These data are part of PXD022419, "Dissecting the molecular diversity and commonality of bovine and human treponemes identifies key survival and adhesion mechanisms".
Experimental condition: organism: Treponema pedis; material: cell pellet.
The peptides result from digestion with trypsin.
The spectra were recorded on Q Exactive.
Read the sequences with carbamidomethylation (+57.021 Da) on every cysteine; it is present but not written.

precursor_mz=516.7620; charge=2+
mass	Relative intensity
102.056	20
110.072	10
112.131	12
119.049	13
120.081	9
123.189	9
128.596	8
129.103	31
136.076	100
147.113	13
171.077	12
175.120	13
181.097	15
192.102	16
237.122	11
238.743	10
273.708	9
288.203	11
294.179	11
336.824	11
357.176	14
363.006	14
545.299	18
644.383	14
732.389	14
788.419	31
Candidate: M[Oxidation]PGSVQEIR, 0.99
Mods: oxidation on M1
Chemical formula: C42H73N13O15S
Error: +2.4 ppm
Explained intensity: 27%
Backbone bonds with an ion: 5 of 8
Identified fragments: [(102.06, "immonium E"), (175.12, "y1"), (181.10, "b2-CH4SO"), (288.20, "y2"), (545.30, "y4"), (644.38, "y5"), (788.42, "y7")]